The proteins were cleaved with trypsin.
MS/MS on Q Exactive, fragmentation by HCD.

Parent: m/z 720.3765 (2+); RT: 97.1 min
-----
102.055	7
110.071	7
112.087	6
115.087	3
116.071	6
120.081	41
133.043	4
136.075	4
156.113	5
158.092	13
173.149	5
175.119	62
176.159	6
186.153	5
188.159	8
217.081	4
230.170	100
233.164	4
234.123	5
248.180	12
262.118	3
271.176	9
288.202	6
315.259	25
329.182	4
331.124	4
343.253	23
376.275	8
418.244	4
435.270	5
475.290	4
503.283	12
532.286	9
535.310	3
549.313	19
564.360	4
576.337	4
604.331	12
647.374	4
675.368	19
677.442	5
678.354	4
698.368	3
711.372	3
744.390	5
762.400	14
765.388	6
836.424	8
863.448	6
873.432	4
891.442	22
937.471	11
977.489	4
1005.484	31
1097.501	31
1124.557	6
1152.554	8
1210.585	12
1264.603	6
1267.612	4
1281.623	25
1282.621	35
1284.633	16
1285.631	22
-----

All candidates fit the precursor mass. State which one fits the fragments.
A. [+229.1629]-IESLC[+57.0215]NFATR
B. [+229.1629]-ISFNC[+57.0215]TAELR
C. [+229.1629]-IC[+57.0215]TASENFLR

C, peptide [+229.1629]-IC[+57.0215]TASENFLR. Tally of matched b and y ions: 3 for A, 5 for B and 17 for C.

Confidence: almost certain
Identified fragments: immonium E at 102.06; immonium R-NH3 at 112.09; immonium F at 120.08; immonium C(cam) at 133.04; y1-NH3 at 158.09; y1 at 175.12; int SE at 217.08; cleaved tag at 230.17; int NF-CO at 234.12; int NF at 262.12; y2-NH3 at 271.18; y2 at 288.20; a1 at 315.26; int SEN at 331.12; b1 at 343.25; y3-NH3 at 418.24; y3 at 435.27; a2 at 475.29; b2 at 503.28; y4-NH3 at 532.29; y4 at 549.31; a3 at 576.34; b3 at 604.33; a4 at 647.37; b4 at 675.37; y5 at 678.35; parent-H2O²⁺ at 711.37; b5-H2O at 744.39; b5 at 762.40; y6 at 765.39; y7 at 836.42; a6 at 863.45; b6-H2O at 873.43; b6 at 891.44; y8 at 937.47; a7 at 977.49; b7 at 1005.48; y9 at 1097.50; a8 at 1124.56; b8 at 1152.55